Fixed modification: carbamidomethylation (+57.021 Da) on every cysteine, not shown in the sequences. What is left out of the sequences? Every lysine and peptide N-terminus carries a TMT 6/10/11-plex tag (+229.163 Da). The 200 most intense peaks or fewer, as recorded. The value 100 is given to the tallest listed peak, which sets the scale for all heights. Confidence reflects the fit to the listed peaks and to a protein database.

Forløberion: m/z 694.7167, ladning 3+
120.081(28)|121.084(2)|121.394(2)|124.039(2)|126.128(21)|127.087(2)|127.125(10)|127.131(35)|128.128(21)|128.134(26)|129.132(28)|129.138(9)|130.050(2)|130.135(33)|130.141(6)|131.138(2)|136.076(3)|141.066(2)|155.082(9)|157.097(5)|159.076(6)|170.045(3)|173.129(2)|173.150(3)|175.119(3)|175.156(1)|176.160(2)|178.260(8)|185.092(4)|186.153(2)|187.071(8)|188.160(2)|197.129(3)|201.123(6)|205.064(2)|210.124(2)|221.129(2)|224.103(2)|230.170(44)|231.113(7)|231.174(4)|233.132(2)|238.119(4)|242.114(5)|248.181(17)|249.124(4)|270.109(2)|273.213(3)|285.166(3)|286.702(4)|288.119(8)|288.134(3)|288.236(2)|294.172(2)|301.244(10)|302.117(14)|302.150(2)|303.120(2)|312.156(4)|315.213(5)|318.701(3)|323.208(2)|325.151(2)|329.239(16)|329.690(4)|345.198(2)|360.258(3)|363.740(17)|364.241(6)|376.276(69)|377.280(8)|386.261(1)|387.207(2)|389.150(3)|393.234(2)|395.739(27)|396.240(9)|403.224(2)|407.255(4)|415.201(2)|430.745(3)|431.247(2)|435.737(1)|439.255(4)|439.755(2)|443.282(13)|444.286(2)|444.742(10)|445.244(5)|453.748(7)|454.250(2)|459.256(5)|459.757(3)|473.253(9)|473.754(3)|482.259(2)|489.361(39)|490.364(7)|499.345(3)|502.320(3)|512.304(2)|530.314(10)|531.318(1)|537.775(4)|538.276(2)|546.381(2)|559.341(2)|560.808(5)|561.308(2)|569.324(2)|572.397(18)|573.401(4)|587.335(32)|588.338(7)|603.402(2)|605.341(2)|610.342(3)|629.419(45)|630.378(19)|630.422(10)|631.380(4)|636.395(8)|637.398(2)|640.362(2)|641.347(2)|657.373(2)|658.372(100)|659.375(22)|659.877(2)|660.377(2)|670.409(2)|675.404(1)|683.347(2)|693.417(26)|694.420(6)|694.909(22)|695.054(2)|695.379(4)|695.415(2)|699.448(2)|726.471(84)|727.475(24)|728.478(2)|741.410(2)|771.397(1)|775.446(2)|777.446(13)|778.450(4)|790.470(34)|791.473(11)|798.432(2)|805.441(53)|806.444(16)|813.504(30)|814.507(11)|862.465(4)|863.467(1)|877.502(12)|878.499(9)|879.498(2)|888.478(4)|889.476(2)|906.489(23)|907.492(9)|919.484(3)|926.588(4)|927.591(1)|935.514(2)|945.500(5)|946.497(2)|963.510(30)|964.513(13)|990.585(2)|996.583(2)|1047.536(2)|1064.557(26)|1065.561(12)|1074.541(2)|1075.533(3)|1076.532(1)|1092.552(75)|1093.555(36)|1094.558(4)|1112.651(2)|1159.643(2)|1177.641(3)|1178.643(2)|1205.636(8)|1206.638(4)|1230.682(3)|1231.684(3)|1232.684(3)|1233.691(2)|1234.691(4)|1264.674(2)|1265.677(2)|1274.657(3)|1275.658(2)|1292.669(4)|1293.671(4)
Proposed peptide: VNSGAFTGEISPGM[+15.9949]IK
ID confidence: 99%
PTMs: oxidation on M14 | Chemical formula: C86[13C]8H154N20[15N]2O28S | Theoretical neutral mass: 2081.1233 Da | Matched intensity: 84% | Cleavages seen: 14 of 15 | Observed mass: 2081.128 Da
Peak identities: 376.276 is y1, 489.361 is y2, 636.395 is y3, 318.701 is y3^2+, 790.470 is y5, 395.739 is y5^2+, 877.502 is y6, 439.255 is y6^2+, 990.585 is y7, 329.239 is b1, 443.282 is b2, 530.314 is b3, 587.335 is b4, 658.372 is b5, 805.441 is b6, 906.489 is b7, 963.510 is b8, 1092.552 is b9, 1205.636 is b10, 1292.669 is b11, 572.397 is y3-CH4SO, 286.702 is y3-CH4SO^2+, 629.419 is y4-CH4SO, 675.404 is y4-H2O, 726.471 is y5-CH4SO, 363.740 is y5-CH4SO^2+, 813.504 is y6-CH4SO, 407.255 is y6-CH4SO^2+, 430.745 is y6-NH3^2+, 926.588 is y7-CH4SO, 1112.651 is y9-CH4SO, 512.304 is b3-H2O, 569.324 is b4-H2O, 640.362 is b5-H2O, 641.347 is b5-NH3, 888.478 is b7-H2O, 945.500 is b8-H2O, 1074.541 is b9-H2O, 1075.533 is b9-NH3, 1274.657 is b11-H2O, 301.244 is a1, 502.320 is a3, 559.341 is a4, 630.378 is a5, 777.446 is a6, 878.499 is a7, 935.514 is a8, 1064.557 is a9, 1177.641 is a10, 1264.674 is a11, 127.087 is internal-PG-CO, 141.066 is internal-TG-H2O, 155.082 is internal-PG, 157.097 is internal-SP-CO, 159.076 is internal-TG, 173.129 is internal-IS-CO, 185.092 is internal-SP, 187.071 is internal-GE, 201.123 is internal-IS, 205.064 is internal-GM[+15.9949], 221.129 is internal-FT-CO, 224.103 is internal-SPG-H2O, 231.113 is internal-FT-H2O, 242.114 is internal-SPG, 249.124 is internal-FT, 270.109 is internal-TGE-H2O, 288.119 is internal-TGE, 302.117 is internal-PGM[+15.9949], 389.150 is internal-SPGM[+15.9949], 415.201 is internal-PGM[+15.9949]I, 120.081 is imm. F, 230.170 is intact tag, 126.128 is tag reporter, 127.125 is tag reporter, 127.131 is tag reporter, 128.128 is tag reporter, 128.134 is tag reporter, 129.132 is tag reporter, 129.138 is tag reporter, 130.135 is tag reporter, 130.141 is tag reporter, 131.138 is tag reporter, 121.084 is imm. F M+1, 231.174 is intact tag M+1, 303.120 is internal-PGM[+15.9949] M+1, 364.241 is y5-CH4SO^2+ M+1, 377.280 is y1 M+1, 396.240 is y5^2+ M+1, 431.247 is y6-NH3^2+ M+1, 439.755 is y6^2+ M+1, 444.286 is b2 M+1, 490.364 is y2 M+1, 531.318 is b3 M+1, 573.401 is y3-CH4SO M+1, 588.338 is b4 M+1, 630.422 is y4-CH4SO M+1, 631.380 is a5 M+1, 637.398 is y3 M+1, 659.375 is b5 M+1, 660.377 is b5 M+2, 727.475 is y5-CH4SO M+1, 728.478 is y5-CH4SO M+2, 778.450 is a6 M+1, 791.473 is y5 M+1, 806.444 is b6 M+1, 814.507 is y6-CH4SO M+1, 879.498 is a7 M+1, 889.476 is b7-H2O M+1, 907.492 is b7 M+1, 927.591 is y7-CH4SO M+1, 946.497 is b8-H2O M+1, 964.513 is b8 M+1, 1065.561 is a9 M+1, 1076.532 is b9-NH3 M+1, 1093.555 is b9 M+1, 1094.558 is b9 M+2, 1178.643 is a10 M+1, 1206.638 is b10 M+1, 1265.677 is a11 M+1, 1275.658 is b11-H2O M+1, 1293.671 is b11 M+1

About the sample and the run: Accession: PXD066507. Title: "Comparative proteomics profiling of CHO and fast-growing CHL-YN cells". The sample is from Cricetulus griseus. Sample conditions: tmt channels: CHO-K1-IgG cells, CHL-YN-IgG cells, lung tissue (triplicates); fraction: 12. The digest was prepared with trypsin. Spectra were recorded on Orbitrap Fusion Lumos using HCD fragmentation.